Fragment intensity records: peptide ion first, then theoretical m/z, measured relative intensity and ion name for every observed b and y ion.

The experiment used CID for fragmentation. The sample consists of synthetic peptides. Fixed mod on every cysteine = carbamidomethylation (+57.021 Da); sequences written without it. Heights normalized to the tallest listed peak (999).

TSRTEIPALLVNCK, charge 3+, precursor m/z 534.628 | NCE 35
173.098 1 b3++
189.087 5 b2
211.097 4 y3++
260.631 4 y4++
288.143 4 b5++
307.143 18 y2
317.173 75 y5++
344.685 45 b6++
373.715 100 y6++
393.211 56 b7++
409.234 3 y7++
421.186 243 y3
428.730 188 b8++
457.760 403 y8++
485.272 999 b9++
514.302 16 y9++
520.255 708 y4
541.814 195 b10++
575.278 28 b5
591.348 293 b11++
629.347 2 y11++
633.339 373 y5
648.370 22 b12++
688.362 376 b6
707.398 150 y12++
728.385 32 b13++
746.423 95 y6
750.914 76 y13++
785.415 1 b7
817.460 39 y7
856.452 107 b8
914.513 48 y8
969.536 130 b9
1027.597 1 y9
1082.620 8 b10

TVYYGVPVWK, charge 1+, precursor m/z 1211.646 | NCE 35
364.187 2 b3
432.261 10 y3
527.250 4 b4
529.313 999 y4
584.271 14 b5
628.382 26 y5
683.340 44 b6
685.403 108 y6
780.393 28 b7
848.466 106 y7
879.461 33 b8
1011.530 159 y8
1065.540 45 b9
1110.598 5 y9

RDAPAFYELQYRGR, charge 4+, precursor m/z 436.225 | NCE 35
130.085 6 y3+++
172.090 7 b3++
175.119 33 y1
184.440 5 y4+++
220.616 125 b4++
227.126 19 y5+++
232.140 6 y2
256.135 76 b5++
272.135 21 b2
276.156 35 y4++
329.669 179 b6++
340.185 63 y5++
343.172 187 b3
362.189 637 y8+++
388.242 23 y3
396.727 333 y6++
411.201 999 b7++
411.212 999 y9+++
434.891 1 y10+++
440.225 9 b4
461.249 644 y7++
467.242 44 y11+++
475.722 98 b8++
511.262 679 b5
529.263 35 y13+++
532.264 22 b9++
542.780 990 y8++
551.305 21 y4
596.293 61 b10++
616.315 513 y9++
651.833 97 y10++
658.331 310 b6
679.363 2 y5
700.359 10 y11++
735.878 7 y12++
784.386 1 b13++
792.448 1 y6
821.394 15 b7
921.490 1 y7
950.437 7 b8

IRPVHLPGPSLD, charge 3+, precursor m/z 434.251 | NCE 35
134.045 62 y1
184.126 1 b3++
247.129 30 y2
270.192 4 b2
302.190 4 b5++
334.161 3 y3
358.732 8 b6++
367.245 3 b3
407.258 4 b7++
418.219 4 y8++
466.314 2 b4
484.295 10 b9++
488.235 1 y5
516.280 1 y10++
527.811 204 b10++
584.353 999 b11++
585.288 183 y6
594.330 2 y11++
603.373 3 b5
698.372 1 y7
716.457 3 b6
813.509 1 b7
870.531 1 b8
1031.552 1 y10

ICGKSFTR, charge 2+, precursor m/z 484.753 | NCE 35
175.119 94 y1
230.123 7 b4++
274.122 177 b2
276.167 32 y2
319.685 19 y5++
331.143 43 b3
347.173 28 b6++
348.195 38 y6++
397.697 37 b7++
423.235 81 y3
428.211 999 y7++
459.238 111 b4
510.267 303 y4
546.270 25 b5
638.362 76 y5
693.339 39 b6
695.383 840 y6
794.387 54 b7
855.414 54 y7

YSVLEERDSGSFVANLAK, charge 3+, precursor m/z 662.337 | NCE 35
218.150 15 y2
223.142 49 y4++
251.103 92 b2
308.195 26 y6++
331.234 11 y3
350.171 62 b3
381.729 57 y7++
425.245 38 y8++
439.224 25 b7++
445.277 111 y4
463.255 66 b4
496.738 46 b8++
497.272 39 y10++
516.314 375 y5
540.254 148 b9++
554.785 37 y11++
568.765 101 b10++
592.298 113 b5
612.281 182 b11++
615.382 366 y6
632.836 164 y12++
685.815 109 b12++
697.357 345 y13++
721.340 73 b6
735.349 137 b13++
761.878 898 y14++
762.451 898 y7
818.420 999 y15++
827.889 76 b15++
849.483 116 y8
867.955 936 y16++
877.441 43 b7
884.431 138 b16++
906.504 130 y9
911.471 176 y17++
919.950 135 b17++
993.536 37 y10
1079.500 37 b9
1108.563 16 y11
1136.522 36 b10
1223.554 48 b11
1370.622 23 b12
1393.707 9 y13

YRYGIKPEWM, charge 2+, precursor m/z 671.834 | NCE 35
320.172 148 b2
327.174 3 b5++
336.138 213 y2
391.221 7 b6++
402.210 4 y6++
439.748 24 b7++
465.180 9 y3
483.235 20 b3
504.269 58 b8++
512.252 5 y8++
540.257 36 b4
562.233 482 y4
590.303 31 y9++
597.309 382 b9++
653.341 335 b5
690.328 100 y5
781.436 999 b6
803.412 10 y6
860.433 22 y7
878.488 12 b7
1007.531 247 b8
1023.497 61 y8
1179.598 15 y9
1193.610 2 b9

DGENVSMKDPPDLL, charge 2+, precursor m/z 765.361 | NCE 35
245.186 39 y2
302.098 27 b3
360.213 10 y3
399.224 44 y7++
416.141 56 b4
431.192 12 b8++
457.266 48 y4
464.744 17 y8++
508.260 31 y9++
515.210 236 b5
537.232 101 b10++
554.318 476 y5
585.758 85 b11++
602.242 86 b6
614.816 70 y11++
643.272 165 b12++
669.345 175 y6
679.337 48 y12++
699.814 999 b13++
707.848 258 y13++
733.282 374 b7
797.440 185 y7
861.377 108 b8
928.481 140 y8
976.404 514 b9
1015.513 511 y9
1073.457 61 b10
1114.581 63 y10
1170.510 18 b11
1228.624 24 y11
1285.536 88 b12
1357.667 5 y12
1398.621 9 b13
1414.688 1 y13

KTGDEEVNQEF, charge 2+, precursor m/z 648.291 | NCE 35
230.150 8 b2
266.124 1 b5++
287.171 6 b3
295.129 67 y2
380.180 6 b7++
402.198 44 b4
423.187 56 y3
437.201 20 b8++
501.230 115 b9++
531.241 92 b5
537.230 260 y4
565.752 999 b10++
636.299 71 y5
660.284 119 b6
759.352 647 b7
765.341 41 y6
873.395 250 b8
894.384 28 y7
1001.453 518 b9
1009.411 6 y8
1066.432 19 y9
1130.496 159 b10
1167.480 2 y10

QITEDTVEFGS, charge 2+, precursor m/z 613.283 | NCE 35
242.150 51 b2
310.140 394 y3
343.198 57 b3
439.182 335 y4
472.240 56 b4
538.251 289 y5
587.267 254 b5
639.298 87 y6
688.315 132 b6
754.325 160 y7
787.383 520 b7
883.368 114 y8
916.426 999 b8
984.416 74 y9
1063.494 466 b9
1097.500 13 y10
1120.516 37 b10

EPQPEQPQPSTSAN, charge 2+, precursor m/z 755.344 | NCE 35
227.103 1 b2
291.130 54 y3
355.161 51 b3
392.178 32 y4
452.214 8 b4
479.210 10 y5
576.262 882 y6
581.257 147 b5
704.321 10 y7
709.315 614 b6
801.374 574 y8
806.368 3 b7
929.432 190 y9
934.427 999 b8
1031.479 18 b9
1058.475 2 y10
1118.511 112 b10
1155.528 117 y11
1219.559 324 b11
1306.591 109 b12
1377.628 81 b13